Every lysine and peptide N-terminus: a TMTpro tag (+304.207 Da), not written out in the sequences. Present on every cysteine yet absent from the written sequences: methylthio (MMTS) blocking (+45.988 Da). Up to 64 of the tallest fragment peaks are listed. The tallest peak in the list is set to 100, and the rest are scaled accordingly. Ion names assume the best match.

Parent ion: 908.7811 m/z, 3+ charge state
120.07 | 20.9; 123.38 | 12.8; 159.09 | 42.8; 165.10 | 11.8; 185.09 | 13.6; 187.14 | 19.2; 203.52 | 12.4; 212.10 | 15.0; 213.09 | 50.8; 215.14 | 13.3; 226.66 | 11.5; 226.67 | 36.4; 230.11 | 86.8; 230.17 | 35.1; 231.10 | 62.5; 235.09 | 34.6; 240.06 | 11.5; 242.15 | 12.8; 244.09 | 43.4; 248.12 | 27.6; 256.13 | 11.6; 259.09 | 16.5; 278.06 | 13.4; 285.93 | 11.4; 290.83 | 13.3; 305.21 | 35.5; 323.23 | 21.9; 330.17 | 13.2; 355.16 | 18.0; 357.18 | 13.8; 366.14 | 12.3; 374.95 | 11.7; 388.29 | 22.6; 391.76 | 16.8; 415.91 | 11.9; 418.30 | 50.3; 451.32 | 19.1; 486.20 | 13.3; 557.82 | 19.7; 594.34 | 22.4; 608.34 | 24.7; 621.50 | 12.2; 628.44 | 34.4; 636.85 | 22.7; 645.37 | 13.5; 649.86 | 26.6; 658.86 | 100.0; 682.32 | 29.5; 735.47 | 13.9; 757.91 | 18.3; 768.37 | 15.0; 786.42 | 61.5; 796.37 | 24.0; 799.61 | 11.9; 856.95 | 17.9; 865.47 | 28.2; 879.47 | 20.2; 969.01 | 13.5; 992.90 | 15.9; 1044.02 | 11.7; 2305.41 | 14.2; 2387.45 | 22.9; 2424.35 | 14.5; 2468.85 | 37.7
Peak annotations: 120.07 (y1 +T) | 248.12 (y2 +Q) | 418.30 (b1 +L) | 682.32 (b3 +CD) | 557.82 (b4(2+) +K) | 608.34 (b5(2+) +T) | 658.86 (b6(2+) +T) | 757.91 (b8(2+) +PT) | 786.42 (b9(2+) +G) | 879.47 (b10(2+) +W) | 230.11 (y2-18) | 231.10 (y2-17) | 649.86 (b6-18(2+)) | 256.13 (internal-PTG) | 330.17 (internal-TLD) | 357.18 (internal-LDQ) | 159.09 (Imm-W) | 305.21 (whole tag)
Top candidate: LCDKTTPTGWTLDQCIQT 99%
Mods: only the fixed ones | Molecular formula: C104[13C]14H192N24[15N]4O36S4 | Share of listed intensity explained: 43% | Backbone bonds with an ion: 10 of 17 | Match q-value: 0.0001 | Species: Homo sapiens | Cleavage: one end was not made by the enzyme | Order not fixed by the main ion series: C2-D3, P7-T8, T11-I16

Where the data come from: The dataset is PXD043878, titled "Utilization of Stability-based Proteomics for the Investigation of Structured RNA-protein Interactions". The sample was sourced from Homo sapiens. Experimental condition: strain: LNCaP; material: nuclear lysate. Peptides were generated by digestion with trypsin. Fragmentation by HCD; spectra measured on Orbitrap Exploris 480.